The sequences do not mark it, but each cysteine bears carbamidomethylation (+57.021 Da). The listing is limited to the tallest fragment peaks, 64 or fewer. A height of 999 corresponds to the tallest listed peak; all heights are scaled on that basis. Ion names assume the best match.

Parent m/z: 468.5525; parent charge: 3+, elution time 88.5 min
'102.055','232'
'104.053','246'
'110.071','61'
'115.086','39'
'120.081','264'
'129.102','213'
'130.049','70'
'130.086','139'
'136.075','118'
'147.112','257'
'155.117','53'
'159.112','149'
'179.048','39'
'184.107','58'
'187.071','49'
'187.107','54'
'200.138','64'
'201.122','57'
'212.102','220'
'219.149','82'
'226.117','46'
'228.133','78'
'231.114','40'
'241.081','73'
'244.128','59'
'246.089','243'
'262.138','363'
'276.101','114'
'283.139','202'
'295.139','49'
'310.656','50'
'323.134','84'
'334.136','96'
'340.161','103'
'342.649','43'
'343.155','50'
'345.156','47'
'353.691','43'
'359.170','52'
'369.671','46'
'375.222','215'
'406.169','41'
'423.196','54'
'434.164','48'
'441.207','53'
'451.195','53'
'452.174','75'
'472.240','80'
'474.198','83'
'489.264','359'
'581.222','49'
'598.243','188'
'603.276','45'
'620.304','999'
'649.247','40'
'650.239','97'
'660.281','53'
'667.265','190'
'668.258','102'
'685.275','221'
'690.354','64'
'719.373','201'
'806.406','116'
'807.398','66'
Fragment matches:
620.30: y5
262.14: y2
489.26: y4
147.11: y1
104.05: imm(M)
246.09: int(MN)
102.06: imm(E)
685.28: b7
212.10: b2
375.22: y3
129.10: y1-H2O
283.14: b3
719.37: y6
667.27: b7-H2O
598.24: b6
159.11: int(SV-CO)
130.09: y1-NH3
806.41: y7
340.16: b4
323.13: b4-NH3
474.20: int(MNLD)
472.24: y4-NH3
228.13: int(NL)
452.17: b5-NH3
200.14: int(NL-CO)
244.13: y2-H2O
184.11: a2
187.11: int(SV)
451.20: b5-H2O
359.17: int(MNL)
310.66: y5^2
581.22: b6-NH3
187.07: int(GE)
345.16: int(VMN)
603.28: y5-NH3
231.11: int(VM)
Peptide matches:
1. PNAGEESVMNLDK, 99%
Formula: C57H94N16O23S; Calculated mass: 1402.6398 Da; Share of listed intensity explained: 75%; From protein: Succinate dehydrogenase [ubiquinone] flavoprotein subunit, mitochondrial (SDHA, P31040); Position in protein: 486-498; Organism: Homo sapiens

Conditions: Organism of origin: Homo sapiens. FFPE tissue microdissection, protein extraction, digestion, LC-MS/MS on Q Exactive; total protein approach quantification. Conditions of this sample: material: colorectal tissue, microdissected cells (FFPE); clinical group: normal mucosa. Cleaved with trypsin. Frag. method: HCD.